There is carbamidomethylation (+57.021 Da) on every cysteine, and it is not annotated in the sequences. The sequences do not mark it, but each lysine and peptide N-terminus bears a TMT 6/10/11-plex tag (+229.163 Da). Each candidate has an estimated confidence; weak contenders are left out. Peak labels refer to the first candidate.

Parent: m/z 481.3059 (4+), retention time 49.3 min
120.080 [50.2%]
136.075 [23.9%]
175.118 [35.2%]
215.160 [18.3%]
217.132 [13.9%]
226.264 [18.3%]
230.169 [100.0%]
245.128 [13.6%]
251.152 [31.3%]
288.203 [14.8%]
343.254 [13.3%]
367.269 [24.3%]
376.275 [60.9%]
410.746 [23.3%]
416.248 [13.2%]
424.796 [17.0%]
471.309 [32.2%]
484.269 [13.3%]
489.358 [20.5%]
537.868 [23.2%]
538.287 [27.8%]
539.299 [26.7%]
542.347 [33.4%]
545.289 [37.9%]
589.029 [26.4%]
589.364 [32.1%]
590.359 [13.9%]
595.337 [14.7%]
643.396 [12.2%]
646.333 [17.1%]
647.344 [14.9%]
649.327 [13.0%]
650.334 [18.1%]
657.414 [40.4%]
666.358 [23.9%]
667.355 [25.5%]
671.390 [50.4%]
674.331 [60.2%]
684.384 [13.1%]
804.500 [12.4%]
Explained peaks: F immonium 120.080; tag ion 230.169; b2(2+) 251.152; y2(2+) 367.269; y1 376.275; b2-NH3 484.269; y5(2+) 537.868; b8(2+) 595.337; b4-NH3 684.384
Peptide candidates: {"RDLSFLLDKK": "good"}
Chemical formula: C80[13C]12H155N18[15N]3O22 | Theoretical neutral mass: 1921.1969 Da | Error: -1.3 ppm | Intensity explained: 31% | Cleavages seen: 4 of 9 | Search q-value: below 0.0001 | Protein match: Lysine-specific demethylase PHF2 (PHF2, O75151) | Protein positions: 702-711 | Organism: Homo sapiens | Observed mass: 1921.194 Da

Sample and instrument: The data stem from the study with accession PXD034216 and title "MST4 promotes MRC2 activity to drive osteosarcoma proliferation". Species of origin: Homo sapiens. Sample details: strain: SaOS-2; material: osteosarcoma cells; tmt mix: MST4 overexpression and empty vector control, three replicates each. Digestion of the proteins employed trypsin. The measurements used Orbitrap Fusion as the mass spectrometer and HCD for fragmentation.